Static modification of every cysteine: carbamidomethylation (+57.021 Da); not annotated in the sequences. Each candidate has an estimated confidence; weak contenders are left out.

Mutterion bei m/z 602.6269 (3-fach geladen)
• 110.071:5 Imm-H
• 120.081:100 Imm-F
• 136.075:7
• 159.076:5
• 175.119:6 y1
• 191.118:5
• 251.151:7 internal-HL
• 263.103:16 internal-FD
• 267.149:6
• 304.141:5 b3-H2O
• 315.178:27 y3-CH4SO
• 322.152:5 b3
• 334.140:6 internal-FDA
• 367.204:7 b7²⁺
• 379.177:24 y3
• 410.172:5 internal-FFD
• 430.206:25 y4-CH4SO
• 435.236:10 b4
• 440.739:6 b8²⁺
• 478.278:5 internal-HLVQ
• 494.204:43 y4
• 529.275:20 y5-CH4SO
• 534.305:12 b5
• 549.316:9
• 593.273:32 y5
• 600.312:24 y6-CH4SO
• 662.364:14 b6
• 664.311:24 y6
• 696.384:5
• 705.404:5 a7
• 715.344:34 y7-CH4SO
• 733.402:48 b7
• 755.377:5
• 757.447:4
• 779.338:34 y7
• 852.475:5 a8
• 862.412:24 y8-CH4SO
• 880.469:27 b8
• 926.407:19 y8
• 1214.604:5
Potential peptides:
#1 SPHLVQAFFDAVDGM[Oxidation]R | 98%
Modified residues: oxidation on M15 | Formula: C80H120N22O24S | Calculated mass: 1804.8567 Da | Matched intensity: 92% | Backbone bonds with an ion: 12 of 15 | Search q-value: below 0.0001 | Taxon: Toxoplasma gondii

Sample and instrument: This sample is of Toxoplasma gondii ME49 origin. Experimental condition: strain: ME49; extract: in-gel tryptic digest. Protease for the digest: trypsin. Spectra were acquired on Orbitrap Eclipse.